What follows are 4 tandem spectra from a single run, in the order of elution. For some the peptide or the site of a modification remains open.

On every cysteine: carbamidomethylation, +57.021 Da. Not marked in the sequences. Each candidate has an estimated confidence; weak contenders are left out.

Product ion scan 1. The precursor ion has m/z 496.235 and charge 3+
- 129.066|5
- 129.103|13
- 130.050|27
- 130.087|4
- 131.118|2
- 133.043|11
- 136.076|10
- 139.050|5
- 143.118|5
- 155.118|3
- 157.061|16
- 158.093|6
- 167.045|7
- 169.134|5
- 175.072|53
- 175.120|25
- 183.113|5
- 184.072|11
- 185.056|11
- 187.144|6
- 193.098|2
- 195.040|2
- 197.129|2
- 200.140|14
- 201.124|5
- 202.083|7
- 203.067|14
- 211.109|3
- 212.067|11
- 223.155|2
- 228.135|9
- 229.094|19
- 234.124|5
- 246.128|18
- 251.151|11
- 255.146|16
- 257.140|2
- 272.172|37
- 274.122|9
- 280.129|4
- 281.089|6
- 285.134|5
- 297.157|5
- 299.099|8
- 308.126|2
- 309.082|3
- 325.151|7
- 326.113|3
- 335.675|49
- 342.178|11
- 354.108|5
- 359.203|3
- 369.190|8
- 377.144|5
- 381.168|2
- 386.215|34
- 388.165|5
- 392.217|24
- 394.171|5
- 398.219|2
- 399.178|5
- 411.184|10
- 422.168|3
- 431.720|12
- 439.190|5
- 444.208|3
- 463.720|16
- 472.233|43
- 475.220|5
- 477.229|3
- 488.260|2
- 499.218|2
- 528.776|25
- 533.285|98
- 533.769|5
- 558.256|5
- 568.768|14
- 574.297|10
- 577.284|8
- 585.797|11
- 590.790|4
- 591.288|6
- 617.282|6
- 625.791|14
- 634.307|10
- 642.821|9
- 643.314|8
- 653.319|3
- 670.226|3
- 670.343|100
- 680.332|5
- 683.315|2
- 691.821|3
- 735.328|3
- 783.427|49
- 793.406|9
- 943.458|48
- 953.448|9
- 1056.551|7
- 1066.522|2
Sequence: DSNNLCLHFNPR (prob. 99%)
Ions assigned: 133.043 imm(C(cam)); 158.093 y1-NH3; 175.072 a2; 175.120 y1; 184.072 internal SN-H2O; 185.056 b2-H2O; 200.140 internal NL-CO; 202.083 internal SN; 203.067 b2; 223.155 internal LH-CO; 228.135 internal NL; 229.094 internal NN; 246.128 internal LC-CO; 251.151 internal LH; 255.146 y2-NH3; 257.140 internal HF-CO; 272.172 y2; 274.122 internal LC; 285.134 internal HF; 299.099 b3-H2O; 335.675 y5++; 342.178 internal NNL; 369.190 y3-NH3; 386.215 y3; 388.165 internal NLC; 392.217 y6++; 398.219 internal LHF; 399.178 internal HFN; 411.184 internal CLH; 463.720 y7-NH3++; 472.233 y7++; 528.776 y8++; 533.285 y4; 577.284 y9-NH3++; 585.797 y9++; 634.307 y10-NH3++; 642.821 y10++; 653.319 y5-NH3; 670.343 y5; 783.427 y6; 943.458 y7; 1056.551 y8

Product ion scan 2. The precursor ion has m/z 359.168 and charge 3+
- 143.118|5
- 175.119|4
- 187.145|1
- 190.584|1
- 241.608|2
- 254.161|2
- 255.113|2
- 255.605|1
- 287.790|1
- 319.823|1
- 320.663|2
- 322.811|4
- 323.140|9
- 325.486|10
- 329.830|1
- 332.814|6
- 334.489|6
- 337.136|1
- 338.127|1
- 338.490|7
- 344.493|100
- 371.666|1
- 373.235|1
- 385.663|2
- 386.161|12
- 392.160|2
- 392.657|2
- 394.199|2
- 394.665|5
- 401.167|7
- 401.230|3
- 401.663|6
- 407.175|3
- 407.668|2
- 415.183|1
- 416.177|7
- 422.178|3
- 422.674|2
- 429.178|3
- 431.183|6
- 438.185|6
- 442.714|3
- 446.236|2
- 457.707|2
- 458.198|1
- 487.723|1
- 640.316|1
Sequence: no confident match

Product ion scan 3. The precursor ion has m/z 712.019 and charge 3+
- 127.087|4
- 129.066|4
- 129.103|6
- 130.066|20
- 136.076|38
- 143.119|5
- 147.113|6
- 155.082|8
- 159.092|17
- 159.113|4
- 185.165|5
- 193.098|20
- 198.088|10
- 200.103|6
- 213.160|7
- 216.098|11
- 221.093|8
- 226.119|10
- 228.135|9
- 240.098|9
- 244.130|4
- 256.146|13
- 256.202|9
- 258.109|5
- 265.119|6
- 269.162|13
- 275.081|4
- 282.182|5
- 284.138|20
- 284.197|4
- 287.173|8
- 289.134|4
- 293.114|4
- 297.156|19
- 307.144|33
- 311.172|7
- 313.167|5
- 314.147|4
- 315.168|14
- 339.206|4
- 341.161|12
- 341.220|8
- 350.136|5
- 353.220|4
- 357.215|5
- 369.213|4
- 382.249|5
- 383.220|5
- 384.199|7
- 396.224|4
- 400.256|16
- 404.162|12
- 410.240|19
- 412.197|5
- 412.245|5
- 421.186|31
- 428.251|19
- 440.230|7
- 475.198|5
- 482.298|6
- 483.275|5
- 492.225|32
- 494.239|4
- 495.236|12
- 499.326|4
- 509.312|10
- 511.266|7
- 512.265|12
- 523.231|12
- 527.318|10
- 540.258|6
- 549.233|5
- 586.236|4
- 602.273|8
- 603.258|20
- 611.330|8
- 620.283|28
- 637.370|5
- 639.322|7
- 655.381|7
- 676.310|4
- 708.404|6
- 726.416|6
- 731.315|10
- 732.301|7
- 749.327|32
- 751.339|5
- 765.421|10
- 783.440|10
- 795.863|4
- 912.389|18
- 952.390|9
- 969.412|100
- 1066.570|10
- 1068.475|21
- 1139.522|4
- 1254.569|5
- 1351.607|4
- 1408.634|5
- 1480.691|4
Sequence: AGSVLVQAGPWVGYEQANCK (prob. 99%)
Ions assigned: 127.087 internal GP-CO; 129.066 b2; 129.103 y1-H2O; 136.076 imm(Y); 147.113 y1; 155.082 internal GP; 159.092 imm(W); 185.165 internal VL-CO; 193.098 internal GY-CO; 198.088 b3-H2O; 200.103 internal QA; 213.160 internal VL; 216.098 b3; 221.093 internal GY; 226.119 internal AGP; 228.135 internal VQ; 240.098 internal EQ-H2O; 244.130 internal GSV; 256.146 internal PW-CO; 258.109 internal EQ; 265.119 internal YE-CO; 275.081 internal NC; 284.138 internal PW; 287.173 a4; 289.134 y2-H2O; 293.114 internal YE; 297.156 b4-H2O; 307.144 y2; 314.147 internal QAN; 315.168 b4; 341.161 internal GPW; 341.220 internal LVQ; 350.136 internal GYE; 357.215 internal GSVL; 400.256 a5; 404.162 y3-NH3; 410.240 b5-H2O; 412.197 internal AGPW; 421.186 y3; 428.251 b5; 440.230 internal GPWV; 475.198 y4-NH3; 492.225 y4; 499.326 a6; 509.312 b6-H2O; 527.318 b6; 603.258 y5-NH3; 620.283 y5; 637.370 b7-H2O; 655.381 b7; 676.310 y11++; 708.404 b8-H2O; 726.416 b8; 731.315 y6-H2O; 732.301 y6-NH3; 749.327 y6; 765.421 b9-H2O; 783.440 b9; 795.863 y14-NH3++; 912.389 y7; 952.390 y8-NH3; 969.412 y8; 1066.570 b11; 1068.475 y9; 1254.569 y10; 1351.607 y11; 1408.634 y12

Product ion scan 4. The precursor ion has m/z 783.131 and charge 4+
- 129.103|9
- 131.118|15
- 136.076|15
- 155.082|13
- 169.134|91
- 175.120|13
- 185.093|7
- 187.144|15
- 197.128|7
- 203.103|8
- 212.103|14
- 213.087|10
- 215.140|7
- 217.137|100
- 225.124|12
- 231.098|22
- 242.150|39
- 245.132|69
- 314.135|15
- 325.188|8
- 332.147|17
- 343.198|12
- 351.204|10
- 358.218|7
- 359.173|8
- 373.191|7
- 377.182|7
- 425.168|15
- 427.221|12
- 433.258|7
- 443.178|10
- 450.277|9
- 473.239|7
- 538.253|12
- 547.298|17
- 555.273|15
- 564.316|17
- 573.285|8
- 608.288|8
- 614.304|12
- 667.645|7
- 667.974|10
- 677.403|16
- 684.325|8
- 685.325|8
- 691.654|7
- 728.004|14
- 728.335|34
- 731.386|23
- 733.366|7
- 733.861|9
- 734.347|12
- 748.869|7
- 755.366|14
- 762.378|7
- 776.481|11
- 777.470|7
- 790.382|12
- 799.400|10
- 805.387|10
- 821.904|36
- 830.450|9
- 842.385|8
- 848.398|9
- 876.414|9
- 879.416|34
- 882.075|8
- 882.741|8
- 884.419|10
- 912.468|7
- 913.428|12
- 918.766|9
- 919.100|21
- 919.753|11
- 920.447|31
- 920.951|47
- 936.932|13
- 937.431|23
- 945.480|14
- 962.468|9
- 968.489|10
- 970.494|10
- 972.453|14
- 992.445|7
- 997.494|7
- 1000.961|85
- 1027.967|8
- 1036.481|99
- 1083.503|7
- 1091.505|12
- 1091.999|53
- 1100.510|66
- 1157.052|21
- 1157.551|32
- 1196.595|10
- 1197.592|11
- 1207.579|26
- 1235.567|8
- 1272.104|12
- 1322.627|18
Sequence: LMLQTETIQAGADDFKERYENEQPFR (prob. 99%)
Ions assigned: 136.076 imm(Y); 175.120 y1; 187.144 internal TI-CO; 197.128 internal TI-H2O; 203.103 internal TE-CO; 213.087 internal TE-H2O; 215.140 internal TI; 217.137 a2; 231.098 internal TE; 242.150 internal LQ; 245.132 b2; 314.135 internal TET-H2O; 325.188 internal LQT-H2O; 332.147 internal TET; 343.198 internal LQT; 358.218 b3; 373.191 internal MLQ; 547.298 y4; 667.645 y16+++; 667.974 y16+++ M+1; 684.325 y10++; 790.382 y6; 799.400 b7-H2O; 805.387 y20+++; 821.904 y12++; 848.398 y21+++; 879.416 y13++; 882.075 y22+++; 936.932 y14++; 937.431 y14++ M+1; 962.468 y24+++; 972.453 y15++; 992.445 y16-NH3++; 1000.961 y16++; 1027.967 y17-NH3++; 1036.481 y17++; 1091.505 y18-H2O++; 1091.999 y18-NH3++; 1100.510 y18++; 1157.052 y19++; 1157.551 y19++ M+1; 1207.579 y20++; 1272.104 y21++; 1322.627 y22++

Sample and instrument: The sample material stems from Homo sapiens. Digest: trypsin. Mass spectrometer Q Exactive, fragmentation HCD.